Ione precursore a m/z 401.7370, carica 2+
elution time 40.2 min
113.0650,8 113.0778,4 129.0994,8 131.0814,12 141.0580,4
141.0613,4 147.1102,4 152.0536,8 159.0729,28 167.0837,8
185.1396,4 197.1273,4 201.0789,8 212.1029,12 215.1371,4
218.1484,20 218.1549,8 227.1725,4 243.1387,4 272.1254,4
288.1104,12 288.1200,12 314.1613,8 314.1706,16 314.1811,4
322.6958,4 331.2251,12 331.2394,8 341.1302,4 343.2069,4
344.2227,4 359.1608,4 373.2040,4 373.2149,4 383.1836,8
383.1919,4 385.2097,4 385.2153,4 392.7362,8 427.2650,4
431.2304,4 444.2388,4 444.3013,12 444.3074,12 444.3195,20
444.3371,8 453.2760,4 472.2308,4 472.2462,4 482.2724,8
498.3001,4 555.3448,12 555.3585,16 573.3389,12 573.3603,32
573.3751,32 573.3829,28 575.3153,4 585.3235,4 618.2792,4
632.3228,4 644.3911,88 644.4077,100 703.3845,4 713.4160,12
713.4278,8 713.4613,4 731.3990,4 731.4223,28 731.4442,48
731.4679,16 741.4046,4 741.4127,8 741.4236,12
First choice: ASAEIIAK
P(correct): 99%
Lower-ranked matches: none close
Modifications: none | Formula: C35H63N9O12 | Calculated monoisotopic mass: 801.4596 Da | Error: -0.2 ppm | Explained intensity: 34% | Bond coverage: 7 of 7 | Source protein: Elongation factor 3 (CHLRE_04g222700v5, A8ISZ1) | Residues: 28-35 | Species: Chlamydomonas reinhardtii | Measured neutral mass: 801.459 Da | Stretches of unproven order: none
Fragment assignments: 644.3911: y6, 573.3603: y5, 731.4223: y7, 218.1484: y2, 444.3195: y4, 314.1706: internal-AEI, 131.0814: a2, 212.1029: b3-18, 288.1200: internal-SAE, 555.3448: y5-18, 713.4160: y7-18, 331.2394: y3, 392.7362: precursor-18^2+, 147.1102: y1, 359.1608: b4, 472.2462: b5, 585.3235: b6

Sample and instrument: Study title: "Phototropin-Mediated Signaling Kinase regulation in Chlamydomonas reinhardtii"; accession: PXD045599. Sample origin: Chlamydomonas reinhardtii. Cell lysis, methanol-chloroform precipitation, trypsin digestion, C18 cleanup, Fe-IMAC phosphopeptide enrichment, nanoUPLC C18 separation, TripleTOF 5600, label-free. Peptides were generated by digestion with trypsin. Acquired on TripleTOF 5600.